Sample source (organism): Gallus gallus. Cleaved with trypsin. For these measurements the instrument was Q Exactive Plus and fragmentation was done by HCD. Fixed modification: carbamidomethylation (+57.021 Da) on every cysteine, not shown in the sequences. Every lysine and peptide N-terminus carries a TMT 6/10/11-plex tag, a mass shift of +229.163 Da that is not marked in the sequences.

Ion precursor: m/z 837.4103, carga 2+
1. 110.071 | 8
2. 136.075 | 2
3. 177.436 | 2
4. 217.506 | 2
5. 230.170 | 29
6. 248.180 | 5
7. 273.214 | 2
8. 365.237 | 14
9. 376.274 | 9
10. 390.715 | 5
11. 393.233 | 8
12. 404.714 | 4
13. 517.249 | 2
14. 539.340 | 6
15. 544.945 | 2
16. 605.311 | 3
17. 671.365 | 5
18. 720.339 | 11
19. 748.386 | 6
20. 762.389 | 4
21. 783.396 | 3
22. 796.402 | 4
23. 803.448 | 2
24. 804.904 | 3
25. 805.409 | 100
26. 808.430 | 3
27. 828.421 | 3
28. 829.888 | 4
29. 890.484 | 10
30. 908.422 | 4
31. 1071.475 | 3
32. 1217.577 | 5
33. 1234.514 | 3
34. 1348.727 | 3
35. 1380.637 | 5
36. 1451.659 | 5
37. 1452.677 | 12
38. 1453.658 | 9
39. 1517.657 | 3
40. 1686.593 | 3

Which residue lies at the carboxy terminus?
Lysine, symbol K.

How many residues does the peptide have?
9 amino acid residues.

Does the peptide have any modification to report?
Yes. Modification(s): oxidation on M2.

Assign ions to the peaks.
805.41 -> p-CH4SO++ | 230.17 -> whole tag | 365.24 -> a1 | 720.34 -> b4-CH4SO | 890.48 -> y5 | 376.27 -> y1 | 393.23 -> b1 | 539.34 -> y2 | 908.42 -> b6-CH4SO | 605.31 -> b3-CH4SO | 1071.48 -> b7-CH4SO | 828.42 -> p-H2O++ | 803.45 -> y4 | 136.08 -> imm(Y)

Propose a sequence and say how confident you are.
YM[+15.9949]EDSTYYK
Est. probability: 0.99

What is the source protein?
Focal adhesion kinase 1 (PTK2, Q00944), residues 570 to 578.